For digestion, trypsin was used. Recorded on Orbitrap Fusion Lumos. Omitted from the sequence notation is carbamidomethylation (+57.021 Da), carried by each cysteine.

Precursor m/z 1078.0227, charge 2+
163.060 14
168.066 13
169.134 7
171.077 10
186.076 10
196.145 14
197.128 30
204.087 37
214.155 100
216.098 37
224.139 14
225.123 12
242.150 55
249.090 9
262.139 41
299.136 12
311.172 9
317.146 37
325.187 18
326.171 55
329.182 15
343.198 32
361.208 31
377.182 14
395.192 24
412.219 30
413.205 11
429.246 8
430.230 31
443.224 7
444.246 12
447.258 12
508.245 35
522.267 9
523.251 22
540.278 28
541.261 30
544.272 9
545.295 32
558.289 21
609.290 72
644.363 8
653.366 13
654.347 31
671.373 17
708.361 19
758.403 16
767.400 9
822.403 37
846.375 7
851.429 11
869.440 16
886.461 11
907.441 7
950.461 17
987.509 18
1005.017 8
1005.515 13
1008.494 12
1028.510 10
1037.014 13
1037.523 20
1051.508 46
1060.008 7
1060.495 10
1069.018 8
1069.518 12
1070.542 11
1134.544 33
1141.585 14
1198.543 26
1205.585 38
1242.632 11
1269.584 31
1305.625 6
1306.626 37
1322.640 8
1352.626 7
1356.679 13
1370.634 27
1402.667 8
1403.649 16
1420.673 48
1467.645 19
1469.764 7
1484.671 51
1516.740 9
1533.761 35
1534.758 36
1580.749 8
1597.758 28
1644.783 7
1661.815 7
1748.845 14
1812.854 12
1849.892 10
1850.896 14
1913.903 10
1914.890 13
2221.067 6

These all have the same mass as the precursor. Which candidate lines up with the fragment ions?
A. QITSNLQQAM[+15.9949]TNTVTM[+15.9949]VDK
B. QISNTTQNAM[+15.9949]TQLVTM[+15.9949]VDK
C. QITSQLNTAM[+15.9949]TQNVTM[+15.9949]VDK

C - QITSQLNTAM[+15.9949]TQNVTM[+15.9949]VDK. A count of matched b and y ions gives 12 for A, 10 for B and 22 for C.

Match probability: 99%
Fragment annotation:
  214.155 a2
  216.098 internal SQ
  224.139 b2-H2O
  225.123 b2-NH3
  242.150 b2
  249.090 internal M[+15.9949]T
  262.139 y2
  299.136 internal TSQ-H2O
  311.172 internal SQL-H2O
  317.146 internal TSQ
  325.187 b3-H2O
  326.171 b3-NH3
  329.182 internal SQL
  343.198 b3
  361.208 y3
  412.219 b4-H2O
  413.205 b4-NH3
  430.230 b4
  443.224 internal SQLN
  444.246 y4-CH4SO
  508.245 y4
  540.278 b5-H2O
  541.261 b5-NH3
  545.295 y5-CH4SO
  558.289 b5
  609.290 y5
  644.363 y6-CH4SO
  653.366 b6-H2O
  654.347 b6-NH3
  671.373 b6
  708.361 y6
  758.403 y7-CH4SO
  767.400 b7-H2O
  822.403 y7
  869.440 b8-NH3
  886.461 b8
  950.461 y8
  987.509 y9-CH4SO
  1051.508 y9
  1069.018 prec-H2O++
  1069.518 prec-NH3++
  1134.544 y10-CH4SO
  1141.585 b11-CH4SO
  1198.543 y10
  1205.585 b11
  1269.584 y11
  1306.626 y12-CH4SO
  1352.626 y12-H2O
  1370.634 y12
  1420.673 y13-CH4SO
  1467.645 y13-NH3
  1484.671 y13
  1533.761 y14-CH4SO
  1534.758 y14-CH4SO iso1
  1597.758 y14
  1661.815 y15-CH4SO
  1748.845 y16-CH4SO
  1812.854 y16
  1849.892 y17-CH4SO
  1850.896 y17-CH4SO iso1
  1913.903 y17